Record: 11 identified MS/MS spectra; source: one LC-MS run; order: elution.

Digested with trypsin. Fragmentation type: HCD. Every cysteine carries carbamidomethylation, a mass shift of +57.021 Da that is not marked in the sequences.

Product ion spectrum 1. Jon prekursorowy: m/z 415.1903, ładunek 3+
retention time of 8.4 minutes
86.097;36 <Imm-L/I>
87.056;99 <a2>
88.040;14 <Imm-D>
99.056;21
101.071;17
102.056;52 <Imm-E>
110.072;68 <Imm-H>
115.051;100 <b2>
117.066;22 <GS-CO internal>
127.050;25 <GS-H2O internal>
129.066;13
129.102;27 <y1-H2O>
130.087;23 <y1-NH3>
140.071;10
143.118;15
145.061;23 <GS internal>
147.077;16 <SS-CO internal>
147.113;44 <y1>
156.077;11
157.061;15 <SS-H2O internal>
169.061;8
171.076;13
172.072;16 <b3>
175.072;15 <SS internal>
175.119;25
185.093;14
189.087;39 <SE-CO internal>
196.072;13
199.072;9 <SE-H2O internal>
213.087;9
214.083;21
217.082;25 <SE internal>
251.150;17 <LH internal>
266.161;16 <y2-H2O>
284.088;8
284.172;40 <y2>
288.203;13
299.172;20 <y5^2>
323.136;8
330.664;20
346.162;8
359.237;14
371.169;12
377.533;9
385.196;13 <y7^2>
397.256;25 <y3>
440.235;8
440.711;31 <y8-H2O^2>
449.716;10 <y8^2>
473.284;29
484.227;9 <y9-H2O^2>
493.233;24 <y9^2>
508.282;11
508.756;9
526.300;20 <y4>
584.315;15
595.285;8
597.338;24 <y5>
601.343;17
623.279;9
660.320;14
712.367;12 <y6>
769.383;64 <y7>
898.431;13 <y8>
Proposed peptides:
1. GGGSSEGDAELHK [99%]
Formula: C49H78N16O22; Theoretical neutral mass: 1242.5477 Da; Bonds covered: 11 of 12; Order not shown by the fragments: none

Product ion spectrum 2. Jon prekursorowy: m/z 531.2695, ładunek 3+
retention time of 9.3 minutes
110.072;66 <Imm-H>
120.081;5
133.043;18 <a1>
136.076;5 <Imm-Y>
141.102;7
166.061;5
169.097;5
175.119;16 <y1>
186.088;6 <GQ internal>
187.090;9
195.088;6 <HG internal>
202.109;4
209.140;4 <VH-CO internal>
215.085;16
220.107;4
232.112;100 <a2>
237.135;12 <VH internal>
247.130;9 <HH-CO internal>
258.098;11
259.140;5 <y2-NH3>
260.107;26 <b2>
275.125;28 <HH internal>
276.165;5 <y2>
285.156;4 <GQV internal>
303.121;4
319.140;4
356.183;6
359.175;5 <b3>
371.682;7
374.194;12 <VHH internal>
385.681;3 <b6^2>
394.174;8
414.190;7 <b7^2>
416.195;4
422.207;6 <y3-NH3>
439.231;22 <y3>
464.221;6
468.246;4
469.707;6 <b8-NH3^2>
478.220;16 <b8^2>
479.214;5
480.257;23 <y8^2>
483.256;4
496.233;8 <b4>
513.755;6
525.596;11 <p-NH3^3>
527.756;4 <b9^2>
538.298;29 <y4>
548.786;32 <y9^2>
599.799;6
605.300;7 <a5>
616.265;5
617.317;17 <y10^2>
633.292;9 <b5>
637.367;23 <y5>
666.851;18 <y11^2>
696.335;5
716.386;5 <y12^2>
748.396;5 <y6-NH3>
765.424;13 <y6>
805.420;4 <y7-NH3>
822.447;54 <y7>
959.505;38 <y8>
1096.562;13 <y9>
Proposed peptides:
1. CVVHHHGQVVYTR [99%]
Formula: C69H106N24O18S; Theoretical neutral mass: 1590.7838 Da; Bonds covered: 12 of 12; Order not shown by the fragments: none

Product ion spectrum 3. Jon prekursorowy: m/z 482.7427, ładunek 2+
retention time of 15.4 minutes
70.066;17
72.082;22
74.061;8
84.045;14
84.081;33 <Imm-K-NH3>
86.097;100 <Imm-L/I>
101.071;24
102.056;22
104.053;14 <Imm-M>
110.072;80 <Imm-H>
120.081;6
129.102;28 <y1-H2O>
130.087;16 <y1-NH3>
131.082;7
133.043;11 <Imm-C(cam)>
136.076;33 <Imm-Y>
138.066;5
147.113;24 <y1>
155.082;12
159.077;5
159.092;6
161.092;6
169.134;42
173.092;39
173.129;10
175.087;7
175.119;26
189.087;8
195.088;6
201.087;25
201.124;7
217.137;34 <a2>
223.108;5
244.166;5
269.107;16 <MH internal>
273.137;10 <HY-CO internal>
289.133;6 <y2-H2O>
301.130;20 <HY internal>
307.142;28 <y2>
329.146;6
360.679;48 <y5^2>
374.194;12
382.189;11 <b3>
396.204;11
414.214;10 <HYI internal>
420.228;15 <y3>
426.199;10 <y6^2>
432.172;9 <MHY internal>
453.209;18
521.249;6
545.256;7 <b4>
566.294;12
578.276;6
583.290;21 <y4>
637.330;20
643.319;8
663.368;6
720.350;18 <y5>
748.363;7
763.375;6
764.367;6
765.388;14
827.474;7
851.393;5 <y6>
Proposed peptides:
1. IMHYICK [99%]
Formula: C43H69N11O10S2; Theoretical neutral mass: 963.4670 Da; Bonds covered: 6 of 6; Order not shown by the fragments: none

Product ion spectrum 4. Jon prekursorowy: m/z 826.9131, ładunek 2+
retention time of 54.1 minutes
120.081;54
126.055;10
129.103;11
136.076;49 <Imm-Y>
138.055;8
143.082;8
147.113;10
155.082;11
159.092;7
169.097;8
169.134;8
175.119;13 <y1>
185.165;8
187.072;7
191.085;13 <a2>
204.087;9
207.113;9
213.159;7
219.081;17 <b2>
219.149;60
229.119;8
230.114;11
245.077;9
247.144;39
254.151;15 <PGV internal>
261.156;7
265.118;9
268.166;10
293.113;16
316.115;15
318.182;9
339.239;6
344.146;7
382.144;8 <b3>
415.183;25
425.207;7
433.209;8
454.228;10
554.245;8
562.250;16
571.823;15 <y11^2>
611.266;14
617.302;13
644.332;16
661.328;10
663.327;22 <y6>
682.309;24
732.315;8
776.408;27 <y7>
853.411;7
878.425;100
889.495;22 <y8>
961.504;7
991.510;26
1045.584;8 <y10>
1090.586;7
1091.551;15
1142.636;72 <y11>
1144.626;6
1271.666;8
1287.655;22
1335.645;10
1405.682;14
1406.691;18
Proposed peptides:
1. SMYEPGVILGGCTLR [99%]
Formula: C71H117N19O22S2; Theoretical neutral mass: 1651.8062 Da; Bonds covered: 8 of 14; Order not shown by the fragments: S1-M2, G6-V7, G10-L14
Likely co-fragmented peptide: FVADEVIPVAGEYDK (2+), giving y1 147.113, b2 247.144, b3 318.182, y3 425.207, b4 433.209, y4 554.245, b5 562.250, y5 611.266, y6 682.309, y8 878.425, y9 991.510, y10 1090.586, y13 1405.682

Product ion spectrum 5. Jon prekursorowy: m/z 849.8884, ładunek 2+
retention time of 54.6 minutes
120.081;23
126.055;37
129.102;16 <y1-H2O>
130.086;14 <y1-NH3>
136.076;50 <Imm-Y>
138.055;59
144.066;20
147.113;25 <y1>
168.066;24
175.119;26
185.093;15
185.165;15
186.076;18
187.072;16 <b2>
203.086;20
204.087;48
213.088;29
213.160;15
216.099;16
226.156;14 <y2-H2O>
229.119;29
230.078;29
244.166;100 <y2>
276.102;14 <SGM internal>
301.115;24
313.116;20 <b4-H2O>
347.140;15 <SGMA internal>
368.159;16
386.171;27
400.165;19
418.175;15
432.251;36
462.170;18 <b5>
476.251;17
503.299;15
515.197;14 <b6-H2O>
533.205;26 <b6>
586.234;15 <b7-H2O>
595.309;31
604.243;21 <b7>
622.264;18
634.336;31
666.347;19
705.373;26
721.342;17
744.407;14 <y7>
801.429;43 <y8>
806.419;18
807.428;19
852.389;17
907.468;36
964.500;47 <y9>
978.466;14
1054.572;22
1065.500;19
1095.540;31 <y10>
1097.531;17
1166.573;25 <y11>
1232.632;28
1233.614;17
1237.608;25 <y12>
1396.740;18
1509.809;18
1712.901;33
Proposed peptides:
1. ADSGMAAMYGMAAQVPK [99%]
Formula: C71H115N19O23S3; Theoretical neutral mass: 1697.7575 Da; Bonds covered: 9 of 16; Order not shown by the fragments: A1-D2, S3-M5, M11-V15
Likely co-fragmented peptide: NDANPATHGFVTSPDITTAMAISGR (3+), giving y1 175.119, b2 230.078, b3 301.115, y5 503.299, y6 634.336, y7 705.373, y8 806.419, y9 907.468, y12 1232.632

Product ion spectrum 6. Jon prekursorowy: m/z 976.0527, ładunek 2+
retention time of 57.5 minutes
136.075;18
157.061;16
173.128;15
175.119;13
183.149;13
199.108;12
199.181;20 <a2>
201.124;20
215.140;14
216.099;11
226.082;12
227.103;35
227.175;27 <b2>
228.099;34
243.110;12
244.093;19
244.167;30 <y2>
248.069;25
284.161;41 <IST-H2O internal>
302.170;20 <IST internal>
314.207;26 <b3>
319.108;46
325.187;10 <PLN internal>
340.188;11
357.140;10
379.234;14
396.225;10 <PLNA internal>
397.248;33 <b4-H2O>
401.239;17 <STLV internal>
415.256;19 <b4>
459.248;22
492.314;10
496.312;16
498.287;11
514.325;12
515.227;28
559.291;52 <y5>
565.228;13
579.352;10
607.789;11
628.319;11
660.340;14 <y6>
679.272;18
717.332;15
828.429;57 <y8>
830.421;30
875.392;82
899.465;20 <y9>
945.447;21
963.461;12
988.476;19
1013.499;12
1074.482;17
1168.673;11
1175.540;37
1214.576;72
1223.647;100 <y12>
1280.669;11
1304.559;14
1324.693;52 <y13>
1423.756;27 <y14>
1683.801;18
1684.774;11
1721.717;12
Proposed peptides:
1. LISTLVTPLNAPATPSMPK [99%]
Formula: C88H151N21O26S; Theoretical neutral mass: 1950.0860 Da; Bonds covered: 11 of 18; Order not shown by the fragments: P8-N10, P12-A13, P15-M17, P18-K19
Likely co-fragmented peptide: SCALTILNENKPGDSIPELPVNCEEK (3+), giving b2 248.069, b3 319.108, y4 565.228, y5 679.272, y7 875.392, y8 988.476, y10 1214.576, y15 1683.801

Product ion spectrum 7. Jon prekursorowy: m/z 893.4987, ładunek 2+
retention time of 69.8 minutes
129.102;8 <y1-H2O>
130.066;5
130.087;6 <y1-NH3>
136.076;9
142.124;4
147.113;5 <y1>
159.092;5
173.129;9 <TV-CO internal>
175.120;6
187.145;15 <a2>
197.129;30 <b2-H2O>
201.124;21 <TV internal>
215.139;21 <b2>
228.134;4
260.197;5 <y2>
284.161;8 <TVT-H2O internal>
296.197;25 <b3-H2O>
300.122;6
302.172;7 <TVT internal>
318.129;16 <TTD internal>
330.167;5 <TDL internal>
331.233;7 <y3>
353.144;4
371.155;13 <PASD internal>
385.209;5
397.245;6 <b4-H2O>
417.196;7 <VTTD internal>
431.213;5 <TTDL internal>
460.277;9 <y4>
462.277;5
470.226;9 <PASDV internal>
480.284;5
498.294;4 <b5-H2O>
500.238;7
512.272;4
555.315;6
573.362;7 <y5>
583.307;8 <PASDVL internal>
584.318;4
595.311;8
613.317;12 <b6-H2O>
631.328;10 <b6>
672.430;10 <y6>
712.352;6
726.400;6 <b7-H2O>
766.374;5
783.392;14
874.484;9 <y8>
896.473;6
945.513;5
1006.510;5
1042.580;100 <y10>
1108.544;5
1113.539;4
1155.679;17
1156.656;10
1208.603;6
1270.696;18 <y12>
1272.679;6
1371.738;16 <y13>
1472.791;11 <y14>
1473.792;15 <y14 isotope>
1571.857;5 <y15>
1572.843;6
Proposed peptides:
1. ITVTTDLPASDVLEALK [99%]
Formula: C79H136N18O28; Theoretical neutral mass: 1784.9771 Da; Bonds covered: 13 of 16; Order not shown by the fragments: I1-T2, P8-A9, S10-D11

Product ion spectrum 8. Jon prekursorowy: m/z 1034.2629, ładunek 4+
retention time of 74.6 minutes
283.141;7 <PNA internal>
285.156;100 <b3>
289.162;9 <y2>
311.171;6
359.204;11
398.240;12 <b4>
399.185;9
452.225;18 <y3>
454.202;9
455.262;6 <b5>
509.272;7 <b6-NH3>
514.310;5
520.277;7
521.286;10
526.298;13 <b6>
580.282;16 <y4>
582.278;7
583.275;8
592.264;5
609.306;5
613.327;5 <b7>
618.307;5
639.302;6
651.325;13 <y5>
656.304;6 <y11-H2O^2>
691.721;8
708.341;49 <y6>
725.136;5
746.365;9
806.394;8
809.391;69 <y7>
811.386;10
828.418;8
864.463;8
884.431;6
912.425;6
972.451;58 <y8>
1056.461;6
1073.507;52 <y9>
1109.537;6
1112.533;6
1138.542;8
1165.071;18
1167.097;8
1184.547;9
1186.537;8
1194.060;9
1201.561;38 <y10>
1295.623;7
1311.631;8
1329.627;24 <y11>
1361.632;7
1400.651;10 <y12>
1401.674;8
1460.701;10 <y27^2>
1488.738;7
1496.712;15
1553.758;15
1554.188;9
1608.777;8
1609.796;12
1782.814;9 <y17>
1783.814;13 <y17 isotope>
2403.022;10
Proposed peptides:
1. NAVLGASTSTQLASIMNSLHNLQGGGPNAQQTYTGAQYNR [90%]
Formula: C173H277N55O61S; Theoretical neutral mass: 4132.9985 Da; Bonds covered: 18 of 39; Order not shown by the fragments: N1-V3, T8-A13, S14-Q23, G24-N28, N39-R40

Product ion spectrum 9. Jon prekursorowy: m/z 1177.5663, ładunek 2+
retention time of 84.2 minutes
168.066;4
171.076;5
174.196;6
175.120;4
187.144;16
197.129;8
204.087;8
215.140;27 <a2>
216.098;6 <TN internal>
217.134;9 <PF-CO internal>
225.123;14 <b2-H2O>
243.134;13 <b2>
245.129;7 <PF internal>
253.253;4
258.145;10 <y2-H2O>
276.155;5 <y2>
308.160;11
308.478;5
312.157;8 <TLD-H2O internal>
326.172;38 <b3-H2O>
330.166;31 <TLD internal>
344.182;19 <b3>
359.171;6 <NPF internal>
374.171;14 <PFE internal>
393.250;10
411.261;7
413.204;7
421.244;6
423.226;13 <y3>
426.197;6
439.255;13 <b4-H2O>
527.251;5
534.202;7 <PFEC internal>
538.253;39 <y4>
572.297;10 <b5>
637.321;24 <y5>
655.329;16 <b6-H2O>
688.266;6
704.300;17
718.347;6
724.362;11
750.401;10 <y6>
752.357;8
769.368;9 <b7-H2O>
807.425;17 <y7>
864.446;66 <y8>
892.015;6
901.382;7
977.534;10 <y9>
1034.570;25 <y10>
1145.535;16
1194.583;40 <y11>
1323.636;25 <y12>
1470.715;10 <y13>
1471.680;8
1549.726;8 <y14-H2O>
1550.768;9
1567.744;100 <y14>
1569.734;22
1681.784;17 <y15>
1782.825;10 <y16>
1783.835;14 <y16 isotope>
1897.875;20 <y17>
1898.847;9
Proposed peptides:
1. ELTLDTNPFECGIGGLVDFEK [99%]
Formula: C104H160N24O36S; Theoretical neutral mass: 2353.1148 Da; Bonds covered: 18 of 20; Order not shown by the fragments: E1-L2, E20-K21

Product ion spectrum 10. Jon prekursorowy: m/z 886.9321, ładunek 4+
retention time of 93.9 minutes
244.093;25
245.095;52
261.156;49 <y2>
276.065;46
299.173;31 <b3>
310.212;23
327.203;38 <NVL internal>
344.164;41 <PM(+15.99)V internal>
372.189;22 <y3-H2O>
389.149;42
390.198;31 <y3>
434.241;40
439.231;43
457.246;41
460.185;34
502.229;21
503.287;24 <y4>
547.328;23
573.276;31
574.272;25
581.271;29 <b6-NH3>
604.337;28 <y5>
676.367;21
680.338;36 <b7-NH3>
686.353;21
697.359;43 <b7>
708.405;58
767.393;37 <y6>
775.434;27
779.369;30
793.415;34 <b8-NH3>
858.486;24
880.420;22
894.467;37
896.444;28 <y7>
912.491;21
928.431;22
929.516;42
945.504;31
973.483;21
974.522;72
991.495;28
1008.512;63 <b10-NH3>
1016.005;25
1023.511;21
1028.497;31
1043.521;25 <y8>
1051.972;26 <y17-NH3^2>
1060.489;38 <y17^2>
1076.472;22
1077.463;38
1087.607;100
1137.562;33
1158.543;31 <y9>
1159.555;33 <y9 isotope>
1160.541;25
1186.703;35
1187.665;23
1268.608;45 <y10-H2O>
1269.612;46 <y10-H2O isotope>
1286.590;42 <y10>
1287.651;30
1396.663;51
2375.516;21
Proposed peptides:
1. INAQGNVLSQWTLPM(+15.99)VLM(+15.99)TEQDFEYTLENK [90%]
Formula: C156H242N38O52S2; Theoretical neutral mass: 3543.6902 Da; Bonds covered: 12 of 29; Order not shown by the fragments: I1-A3, Q4-V7, L8-L13, P14-E20, N29-K30

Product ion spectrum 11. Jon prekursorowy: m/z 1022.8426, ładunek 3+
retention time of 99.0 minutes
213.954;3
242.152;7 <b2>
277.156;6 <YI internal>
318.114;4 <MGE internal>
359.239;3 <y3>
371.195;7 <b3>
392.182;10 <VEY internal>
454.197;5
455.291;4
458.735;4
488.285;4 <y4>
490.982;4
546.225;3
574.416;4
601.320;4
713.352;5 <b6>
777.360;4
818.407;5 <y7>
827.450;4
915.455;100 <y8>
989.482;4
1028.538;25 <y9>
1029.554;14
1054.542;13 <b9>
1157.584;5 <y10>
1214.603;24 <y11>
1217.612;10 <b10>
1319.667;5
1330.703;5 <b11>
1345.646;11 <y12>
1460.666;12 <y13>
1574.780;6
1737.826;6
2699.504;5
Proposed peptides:
1. LQEINDLVEYIYLDMGELPSNEELAR [99%]
Formula: C135H212N32O47S; Theoretical neutral mass: 3065.4903 Da; Bonds covered: 15 of 25; Order not shown by the fragments: L1-Q2, I4-D6, L7-E9, Y12-L13, S20-E22, L24-R26